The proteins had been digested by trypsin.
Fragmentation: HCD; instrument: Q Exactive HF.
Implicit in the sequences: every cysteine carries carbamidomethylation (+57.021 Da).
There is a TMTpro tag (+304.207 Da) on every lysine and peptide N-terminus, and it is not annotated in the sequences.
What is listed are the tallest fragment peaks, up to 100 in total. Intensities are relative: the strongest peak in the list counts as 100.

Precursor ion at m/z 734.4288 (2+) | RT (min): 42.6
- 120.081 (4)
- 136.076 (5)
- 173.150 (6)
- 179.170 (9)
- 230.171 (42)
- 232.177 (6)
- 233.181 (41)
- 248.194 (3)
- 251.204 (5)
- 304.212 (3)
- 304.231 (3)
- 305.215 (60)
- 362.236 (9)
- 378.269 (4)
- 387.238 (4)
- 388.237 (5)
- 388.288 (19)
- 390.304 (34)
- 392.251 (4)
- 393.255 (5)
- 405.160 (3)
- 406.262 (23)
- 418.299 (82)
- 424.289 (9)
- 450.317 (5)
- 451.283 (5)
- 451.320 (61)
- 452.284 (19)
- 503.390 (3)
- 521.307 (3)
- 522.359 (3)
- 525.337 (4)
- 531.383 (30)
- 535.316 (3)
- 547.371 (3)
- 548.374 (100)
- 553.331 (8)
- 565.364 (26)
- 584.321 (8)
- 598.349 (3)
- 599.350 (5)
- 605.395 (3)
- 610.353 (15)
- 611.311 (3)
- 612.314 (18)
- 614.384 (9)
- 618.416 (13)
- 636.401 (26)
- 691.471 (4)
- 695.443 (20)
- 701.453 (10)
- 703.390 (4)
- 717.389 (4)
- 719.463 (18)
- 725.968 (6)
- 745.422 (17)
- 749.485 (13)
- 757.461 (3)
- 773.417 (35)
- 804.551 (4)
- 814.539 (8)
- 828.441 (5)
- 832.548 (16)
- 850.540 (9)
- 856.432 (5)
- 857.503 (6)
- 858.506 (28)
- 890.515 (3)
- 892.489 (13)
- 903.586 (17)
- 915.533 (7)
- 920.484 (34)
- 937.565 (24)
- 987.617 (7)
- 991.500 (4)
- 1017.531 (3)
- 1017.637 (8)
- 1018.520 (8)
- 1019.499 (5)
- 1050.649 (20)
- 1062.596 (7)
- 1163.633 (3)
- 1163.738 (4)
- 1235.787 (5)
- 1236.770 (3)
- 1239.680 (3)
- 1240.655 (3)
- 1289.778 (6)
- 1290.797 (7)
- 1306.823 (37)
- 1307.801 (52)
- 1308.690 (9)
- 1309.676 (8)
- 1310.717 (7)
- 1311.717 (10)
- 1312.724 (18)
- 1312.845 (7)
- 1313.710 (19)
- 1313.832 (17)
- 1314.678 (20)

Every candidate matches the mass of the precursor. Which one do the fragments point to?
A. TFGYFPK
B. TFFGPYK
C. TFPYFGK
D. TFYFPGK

TFGYFPK, listed as A. Compare the matched b and y ions: 12 for A, 7 for B, 6 for C and 7 for D.

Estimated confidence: 0.99
Peak annotations:
- immonium F, 120.081
- immonium Y, 136.076
- whole tag, 305.215
- a1, 378.269
- b1, 406.262
- y1, 451.320
- a2, 525.337
- b2-H2O, 535.316
- y2, 548.374
- b2, 553.331
- b3, 610.353
- y3, 695.443
- a4, 745.422
- b4, 773.417
- y4, 858.506
- a5, 892.489
- y5, 915.533
- b5, 920.484
- b6, 1017.531
- y6, 1062.596